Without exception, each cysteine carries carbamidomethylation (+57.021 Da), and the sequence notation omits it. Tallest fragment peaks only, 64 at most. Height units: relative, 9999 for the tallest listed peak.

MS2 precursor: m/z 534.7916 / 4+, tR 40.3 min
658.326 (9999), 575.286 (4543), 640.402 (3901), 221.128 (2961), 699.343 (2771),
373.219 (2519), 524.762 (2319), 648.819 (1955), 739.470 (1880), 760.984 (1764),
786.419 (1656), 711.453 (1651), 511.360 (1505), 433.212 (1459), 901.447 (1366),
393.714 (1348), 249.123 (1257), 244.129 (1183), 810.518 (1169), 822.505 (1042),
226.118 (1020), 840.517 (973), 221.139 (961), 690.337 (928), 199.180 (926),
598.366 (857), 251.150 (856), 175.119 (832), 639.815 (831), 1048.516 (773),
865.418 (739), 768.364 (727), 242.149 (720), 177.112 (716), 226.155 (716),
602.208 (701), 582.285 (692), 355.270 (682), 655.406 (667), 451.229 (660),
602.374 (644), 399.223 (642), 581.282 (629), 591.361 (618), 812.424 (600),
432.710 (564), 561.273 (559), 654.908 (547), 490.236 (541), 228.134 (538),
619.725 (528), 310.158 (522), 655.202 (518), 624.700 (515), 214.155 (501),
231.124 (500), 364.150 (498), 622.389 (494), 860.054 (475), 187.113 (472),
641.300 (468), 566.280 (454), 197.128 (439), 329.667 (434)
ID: KLIGVEVTFTFDKPANSNR [0.99]
Modified residues: none | Theoretical neutral mass: 2135.1375 Da | Error: -0.1 ppm | Intensity explained: 65% | From protein: Staphylococcal nuclease domain-containing protein 1 (Tudor-SN, Q9W0S7) | Species: Drosophila melanogaster | Neutral mass: 2135.137 Da | Order not fixed by the main ion series: K1-I3, G4-V5, N16-N18
Annotation: 175.119 = y1; 221.128 = int(TF-CO); 226.155 = int(KP); 244.129 = int(DK); 249.123 = int(TF); 329.667 = y6++; 355.270 = b3; 364.150 = int(TFD); 393.714 = y7++; 399.223 = int(IGVE); 451.229 = y8++; 490.236 = y4; 511.360 = b5; 524.762 = y9++; 561.273 = y5; 566.280 = y10-H2O++; 575.286 = y10++; 622.389 = b6-H2O; 639.815 = y11-H2O++; 640.402 = b6; 641.300 = y6-NH3; 648.819 = y11++; 658.326 = y6; 690.337 = y12-H2O++; 699.343 = y12++; 739.470 = b7; 786.419 = y7; 822.505 = b8-H2O; 840.517 = b8; 901.447 = y8; 1048.516 = y9

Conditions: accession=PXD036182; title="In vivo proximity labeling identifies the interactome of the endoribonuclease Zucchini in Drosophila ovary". This sample is of Drosophila melanogaster origin. Ovaries lysed in SDS, acetone precipitated, urea denatured, reduced, alkylated, trypsin digested; biotinylated peptides enriched on streptavidin beads and eluted with acetonitrile/TFA; label-free LC-MS/MS on Orbitrap Eclipse. Digestion of the proteins employed trypsin. Spectra were acquired by HCD fragmentation; the instrument was Orbitrap Eclipse.